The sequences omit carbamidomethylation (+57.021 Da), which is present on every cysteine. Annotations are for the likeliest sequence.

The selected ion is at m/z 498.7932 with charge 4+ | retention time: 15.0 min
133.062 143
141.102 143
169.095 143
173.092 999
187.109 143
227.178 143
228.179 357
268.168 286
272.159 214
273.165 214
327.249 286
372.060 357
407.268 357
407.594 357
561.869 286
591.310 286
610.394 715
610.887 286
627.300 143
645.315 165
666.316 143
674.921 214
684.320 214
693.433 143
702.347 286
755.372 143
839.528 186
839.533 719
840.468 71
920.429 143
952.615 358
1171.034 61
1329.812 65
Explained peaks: 839.533 [y7], 952.615 [y8 +L], 561.869 [y10^2 +AV], 610.394 [y11^2 +P], 407.268 [y11^3], 645.315 [b8], 702.347 [b9 +G], 1329.812 [y13-H2O], 627.300 [b8-H2O], 684.320 [b9-H2O], 755.372 [b10-H2O], 268.168 [int PAV], 693.433 [int PPLKEK]
ID: VGGVGSSTGAPAVLPPLKEKK - highly likely, 90%
Calculated mass: 1991.1415 Da
Precursor mass error: +1.1 ppm
Bonds covered: 6 of 20
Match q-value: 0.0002
Measured neutral mass: 1991.144 Da
Stretches of unproven order: V1-T8, A12-V13, P15-K21

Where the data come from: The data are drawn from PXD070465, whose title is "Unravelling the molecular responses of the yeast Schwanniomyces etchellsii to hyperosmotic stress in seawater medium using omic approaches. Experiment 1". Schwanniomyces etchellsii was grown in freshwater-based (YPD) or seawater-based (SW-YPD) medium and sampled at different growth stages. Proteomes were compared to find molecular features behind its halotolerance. Sample conditions: organism: Schwanniomyces etchellsii; strain: CECT 11406; material: yeast cells. Peptides were produced with trypsin as the protease. Acquired on TripleTOF 6600+.